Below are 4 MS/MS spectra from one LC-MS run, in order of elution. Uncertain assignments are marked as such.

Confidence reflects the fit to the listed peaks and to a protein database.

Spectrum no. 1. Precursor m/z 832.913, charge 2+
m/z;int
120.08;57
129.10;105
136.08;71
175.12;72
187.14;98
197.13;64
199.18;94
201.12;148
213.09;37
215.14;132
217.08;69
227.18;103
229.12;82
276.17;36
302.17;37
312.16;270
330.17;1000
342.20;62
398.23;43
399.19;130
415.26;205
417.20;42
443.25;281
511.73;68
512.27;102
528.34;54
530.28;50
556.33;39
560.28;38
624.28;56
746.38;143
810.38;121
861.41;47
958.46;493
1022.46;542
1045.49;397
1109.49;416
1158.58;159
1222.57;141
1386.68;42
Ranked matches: unassigned

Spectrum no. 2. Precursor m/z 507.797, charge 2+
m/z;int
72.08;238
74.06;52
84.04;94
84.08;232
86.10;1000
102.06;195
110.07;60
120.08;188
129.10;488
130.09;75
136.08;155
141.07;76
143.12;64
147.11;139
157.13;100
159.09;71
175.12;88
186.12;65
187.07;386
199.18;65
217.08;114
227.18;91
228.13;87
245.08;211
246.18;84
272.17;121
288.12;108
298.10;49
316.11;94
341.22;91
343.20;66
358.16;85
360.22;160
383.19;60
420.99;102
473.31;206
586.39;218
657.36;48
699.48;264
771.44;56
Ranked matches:
* ADELVRAIK (confidence 65%)
Matched peaks: 147.11 -> y1 | 187.07 -> b2 | 316.11 -> b3 | 129.10 -> y1-H2O | 130.09 -> y1-NH3 | 298.10 -> b3-H2O | 288.12 -> a3 | 217.08 -> int. DE-CO | 245.08 -> int. DE | 358.16 -> int. DEL | 72.08 -> imm V | 84.04 -> imm E-H2O | 84.08 -> imm K-NH3 | 86.10 -> imm L/I | 102.06 -> imm E

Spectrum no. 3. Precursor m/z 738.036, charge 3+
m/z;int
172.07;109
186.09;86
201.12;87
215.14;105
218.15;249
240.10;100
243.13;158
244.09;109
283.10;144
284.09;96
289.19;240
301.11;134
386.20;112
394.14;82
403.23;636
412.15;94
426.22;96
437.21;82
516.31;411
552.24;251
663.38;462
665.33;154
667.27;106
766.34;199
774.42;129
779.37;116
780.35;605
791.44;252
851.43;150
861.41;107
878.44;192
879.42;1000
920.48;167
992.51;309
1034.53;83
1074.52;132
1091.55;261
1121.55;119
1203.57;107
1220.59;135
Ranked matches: no confident match

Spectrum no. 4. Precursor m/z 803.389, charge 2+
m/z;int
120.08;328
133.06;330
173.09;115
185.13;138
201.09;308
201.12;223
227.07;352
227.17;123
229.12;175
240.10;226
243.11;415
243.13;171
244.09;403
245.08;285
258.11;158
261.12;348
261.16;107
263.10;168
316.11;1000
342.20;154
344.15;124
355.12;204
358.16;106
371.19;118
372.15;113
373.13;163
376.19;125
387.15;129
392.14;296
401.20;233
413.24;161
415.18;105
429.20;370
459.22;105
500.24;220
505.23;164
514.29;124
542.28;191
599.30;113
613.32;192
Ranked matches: not identified

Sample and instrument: The sample derives from Roseburia intestinalis L1-82. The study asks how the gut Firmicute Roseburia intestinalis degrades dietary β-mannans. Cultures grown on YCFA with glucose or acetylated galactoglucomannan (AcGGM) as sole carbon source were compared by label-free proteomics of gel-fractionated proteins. Recorded for this sample: strain: L1-82; genome: PRJNA30005; medium: YCFA with 0.5% acetylated galactoglucomannan; time: mid-exponential phase. Cleaved with trypsin. How were the spectra acquired? On Q Exactive, using HCD.